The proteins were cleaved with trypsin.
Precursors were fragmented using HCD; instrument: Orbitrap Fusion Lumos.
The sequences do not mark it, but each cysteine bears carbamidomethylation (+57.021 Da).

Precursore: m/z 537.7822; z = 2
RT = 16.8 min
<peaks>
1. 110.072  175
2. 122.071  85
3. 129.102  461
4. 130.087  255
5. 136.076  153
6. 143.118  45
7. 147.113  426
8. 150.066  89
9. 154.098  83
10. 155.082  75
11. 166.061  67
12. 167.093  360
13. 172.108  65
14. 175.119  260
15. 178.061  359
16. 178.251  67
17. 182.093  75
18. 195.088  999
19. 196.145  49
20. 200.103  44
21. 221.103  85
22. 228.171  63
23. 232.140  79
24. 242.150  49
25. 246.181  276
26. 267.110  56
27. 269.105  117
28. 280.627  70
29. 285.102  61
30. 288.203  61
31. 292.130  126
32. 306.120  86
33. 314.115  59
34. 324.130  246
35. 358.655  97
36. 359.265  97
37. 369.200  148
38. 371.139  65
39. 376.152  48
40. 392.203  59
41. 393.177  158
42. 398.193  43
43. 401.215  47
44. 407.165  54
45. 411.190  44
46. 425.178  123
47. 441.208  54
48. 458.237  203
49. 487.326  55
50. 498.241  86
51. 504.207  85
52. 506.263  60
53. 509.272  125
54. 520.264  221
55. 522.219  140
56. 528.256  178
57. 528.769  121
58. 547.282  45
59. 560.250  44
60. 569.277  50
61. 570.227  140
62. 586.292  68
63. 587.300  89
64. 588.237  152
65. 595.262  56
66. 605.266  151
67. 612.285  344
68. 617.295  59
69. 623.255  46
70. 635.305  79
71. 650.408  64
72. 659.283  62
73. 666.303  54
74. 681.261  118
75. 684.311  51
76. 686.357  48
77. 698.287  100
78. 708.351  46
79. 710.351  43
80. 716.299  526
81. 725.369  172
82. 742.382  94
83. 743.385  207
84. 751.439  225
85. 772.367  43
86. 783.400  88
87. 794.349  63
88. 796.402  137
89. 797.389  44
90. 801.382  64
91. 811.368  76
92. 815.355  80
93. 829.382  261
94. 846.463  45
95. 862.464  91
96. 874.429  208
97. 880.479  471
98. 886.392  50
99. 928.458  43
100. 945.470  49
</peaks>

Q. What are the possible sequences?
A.
1. GHETYQIVK, probability 0.99

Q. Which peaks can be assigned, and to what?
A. H immonium (110.072), y1-H2O (129.102), y1-NH3 (130.087), Y immonium (136.076), y1 (147.113), a2 (167.093), b2 (195.088), y2-H2O (228.171), internal QI (242.150), y2 (246.181), internal HE (267.110), internal YQ (292.130), b3-H2O (306.120), b3 (324.130), b6^2+ (358.655), y3 (359.265), internal TYQ (393.177), b4-H2O (407.165), b4 (425.178), y4 (487.326), internal TYQI (506.263), y8^2+ (509.272), internal ETYQ (522.219), a5 (560.250), b5-H2O (570.227), b5 (588.237), b6-H2O (698.287), b6 (716.299), y6 (751.439), b7-H2O (811.368), b7 (829.382), y7-H2O (862.464), y7 (880.479), b8 (928.458)
Another precursor seems to contribute: M(+15.99)HLQGTMAINEHGR [z=3] - y1 (175.119), y2 (232.140), b2 (285.102), y3 (369.200), y4 (498.241), y5 (612.285), b6 (684.311), y6 (725.369), y7 (796.402), b7 (815.355), b8 (886.392)